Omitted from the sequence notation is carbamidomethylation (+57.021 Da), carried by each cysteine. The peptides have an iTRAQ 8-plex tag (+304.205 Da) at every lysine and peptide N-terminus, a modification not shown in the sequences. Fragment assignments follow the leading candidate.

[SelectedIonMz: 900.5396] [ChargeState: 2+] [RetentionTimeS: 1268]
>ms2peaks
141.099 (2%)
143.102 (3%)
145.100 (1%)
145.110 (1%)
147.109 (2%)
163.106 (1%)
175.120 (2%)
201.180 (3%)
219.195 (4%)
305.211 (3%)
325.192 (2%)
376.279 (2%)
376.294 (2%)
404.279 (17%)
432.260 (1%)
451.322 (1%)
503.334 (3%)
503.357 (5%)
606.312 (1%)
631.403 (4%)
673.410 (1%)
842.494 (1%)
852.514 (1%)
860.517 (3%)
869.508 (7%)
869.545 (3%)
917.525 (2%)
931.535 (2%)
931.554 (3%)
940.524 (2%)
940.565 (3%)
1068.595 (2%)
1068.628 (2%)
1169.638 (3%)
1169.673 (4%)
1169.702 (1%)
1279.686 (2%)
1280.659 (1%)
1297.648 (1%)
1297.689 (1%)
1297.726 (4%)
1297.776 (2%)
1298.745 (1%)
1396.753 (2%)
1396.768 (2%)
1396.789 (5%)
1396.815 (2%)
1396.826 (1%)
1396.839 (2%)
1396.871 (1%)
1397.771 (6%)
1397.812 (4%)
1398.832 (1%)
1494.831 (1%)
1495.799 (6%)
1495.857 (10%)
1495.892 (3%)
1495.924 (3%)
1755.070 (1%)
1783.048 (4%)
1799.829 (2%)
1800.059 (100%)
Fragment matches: 175.120 y(1), 432.260 y(4), 673.410 y(6), 869.508 y(8), 940.565 y(9), 1068.628 y(10), 1169.673 y(11), 1297.726 y(12), 1396.789 y(13), 404.279 b(1), 503.357 b(2), 631.403 b(3), 860.517 b(5), 931.554 b(6), 842.494 b(5)-H2O, 1494.831 b(12)-H2O, 1495.857 b(12)-NH3, 376.279 a(1), 305.211 whole tag
Candidate: VVQTQAPVQLGSLR (prob. 99%)
PTMs: only the fixed ones; Precursor error: +4.1 ppm; Intensity explained: 29%; Cleavages seen: 9 of 13; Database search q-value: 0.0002; From protein: NAD-dependent epimerase/dehydratase domain-containing protein (Ahy_A06g027525, A0A445CNY6); Order taken from the database: P7-V8, Q9-L10, G11-L13

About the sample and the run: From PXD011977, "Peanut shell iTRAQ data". Organism of origin: Arachis hypogaea. Experimental condition: run type: fraction series; material: shell; extract: high-pH reversed-phase peptide fraction; itraq channels: mixed treatment conditions. Digestion of the proteins employed trypsin. Analysis was carried out on TripleTOF 5600.